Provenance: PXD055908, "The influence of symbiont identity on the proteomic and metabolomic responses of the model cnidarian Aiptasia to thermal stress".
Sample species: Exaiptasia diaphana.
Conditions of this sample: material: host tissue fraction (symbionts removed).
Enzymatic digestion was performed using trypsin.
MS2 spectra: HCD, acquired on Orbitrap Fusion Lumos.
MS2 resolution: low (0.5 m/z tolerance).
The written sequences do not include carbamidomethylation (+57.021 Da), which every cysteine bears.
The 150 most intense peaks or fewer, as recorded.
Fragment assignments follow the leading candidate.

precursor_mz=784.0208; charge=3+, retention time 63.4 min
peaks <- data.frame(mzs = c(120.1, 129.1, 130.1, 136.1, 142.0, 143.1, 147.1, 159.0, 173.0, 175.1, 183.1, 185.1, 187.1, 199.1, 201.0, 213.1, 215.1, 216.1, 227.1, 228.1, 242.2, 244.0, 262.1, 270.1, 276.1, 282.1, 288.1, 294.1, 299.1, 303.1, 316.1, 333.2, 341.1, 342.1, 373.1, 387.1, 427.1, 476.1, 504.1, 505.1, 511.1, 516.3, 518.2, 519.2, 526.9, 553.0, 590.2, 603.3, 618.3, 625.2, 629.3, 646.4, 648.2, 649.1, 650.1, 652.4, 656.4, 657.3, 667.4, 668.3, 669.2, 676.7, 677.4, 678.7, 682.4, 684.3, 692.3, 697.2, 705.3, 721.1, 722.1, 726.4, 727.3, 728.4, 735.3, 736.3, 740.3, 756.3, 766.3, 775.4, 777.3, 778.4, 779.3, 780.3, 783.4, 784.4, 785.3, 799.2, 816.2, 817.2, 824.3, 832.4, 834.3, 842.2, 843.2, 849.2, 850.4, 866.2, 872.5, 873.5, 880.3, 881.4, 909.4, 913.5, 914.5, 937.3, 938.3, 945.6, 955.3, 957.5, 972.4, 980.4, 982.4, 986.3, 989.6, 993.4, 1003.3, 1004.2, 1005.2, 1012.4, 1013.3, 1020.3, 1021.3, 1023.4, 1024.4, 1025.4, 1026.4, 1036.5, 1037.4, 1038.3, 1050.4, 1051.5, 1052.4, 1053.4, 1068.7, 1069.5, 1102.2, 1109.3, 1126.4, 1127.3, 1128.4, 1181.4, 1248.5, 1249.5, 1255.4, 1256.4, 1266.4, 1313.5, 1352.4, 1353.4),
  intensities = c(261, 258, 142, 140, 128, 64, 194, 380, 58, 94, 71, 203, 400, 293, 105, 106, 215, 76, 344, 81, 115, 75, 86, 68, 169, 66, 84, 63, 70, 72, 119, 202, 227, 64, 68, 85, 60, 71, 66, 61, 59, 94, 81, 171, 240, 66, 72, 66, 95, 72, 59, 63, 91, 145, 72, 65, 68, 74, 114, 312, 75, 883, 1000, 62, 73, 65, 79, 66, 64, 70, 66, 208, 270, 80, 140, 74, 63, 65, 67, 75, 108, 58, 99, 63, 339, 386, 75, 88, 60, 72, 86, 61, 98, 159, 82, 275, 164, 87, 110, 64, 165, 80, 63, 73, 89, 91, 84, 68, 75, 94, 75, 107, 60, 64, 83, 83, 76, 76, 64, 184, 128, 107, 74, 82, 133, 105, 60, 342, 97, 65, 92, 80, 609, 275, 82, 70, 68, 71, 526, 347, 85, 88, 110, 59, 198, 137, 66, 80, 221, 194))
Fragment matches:
  677.4 b12-H2O 2+
  1036.5 y9
  120.1 Imm-F
  880.3 y7 or a7
  136.1 Imm-Y
  1024.4 b18 2+
  980.4 y17 2+
  1020.3 b8-NH3
  779.3 y6
  175.1 y1
  866.2 y15 2+
  262.1 b2
  692.3 y5
  1021.3 b8-NH3 isotope
  303.1 y2
  373.1 b3-H2O
  1102.2 y19 2+
Suggested sequence: FNENDCQEGGYGVTSFLEKR
Chance of being right: 0.90
Intensity explained: 15% | Cleavages seen: 9 of 19 | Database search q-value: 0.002 | Species: Exaiptasia diaphana